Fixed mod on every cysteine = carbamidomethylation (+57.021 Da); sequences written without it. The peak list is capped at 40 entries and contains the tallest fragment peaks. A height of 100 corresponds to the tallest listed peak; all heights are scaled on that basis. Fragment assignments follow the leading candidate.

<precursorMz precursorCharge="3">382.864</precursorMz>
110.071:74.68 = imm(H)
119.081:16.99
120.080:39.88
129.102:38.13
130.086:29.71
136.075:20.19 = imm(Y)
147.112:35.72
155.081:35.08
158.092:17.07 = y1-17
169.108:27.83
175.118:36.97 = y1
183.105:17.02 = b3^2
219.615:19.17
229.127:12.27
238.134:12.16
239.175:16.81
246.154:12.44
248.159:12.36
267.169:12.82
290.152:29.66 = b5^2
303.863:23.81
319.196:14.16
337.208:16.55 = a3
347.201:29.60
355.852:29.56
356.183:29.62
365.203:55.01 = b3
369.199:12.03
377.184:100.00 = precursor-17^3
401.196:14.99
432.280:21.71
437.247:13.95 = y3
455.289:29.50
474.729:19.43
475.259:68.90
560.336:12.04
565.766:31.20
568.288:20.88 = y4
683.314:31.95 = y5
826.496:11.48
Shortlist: {"RAHVDMYVR": "99%"}
Calculated monoisotopic mass: 1145.5764 Da | Share of listed intensity explained: 39% | Protein's organism: Homo sapiens

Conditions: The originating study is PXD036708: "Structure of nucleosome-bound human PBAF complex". The sample was prepared from Homo sapiens. The proteins were cleaved with trypsin. The instrument in this experiment was Q Exactive; ions were fragmented by HCD.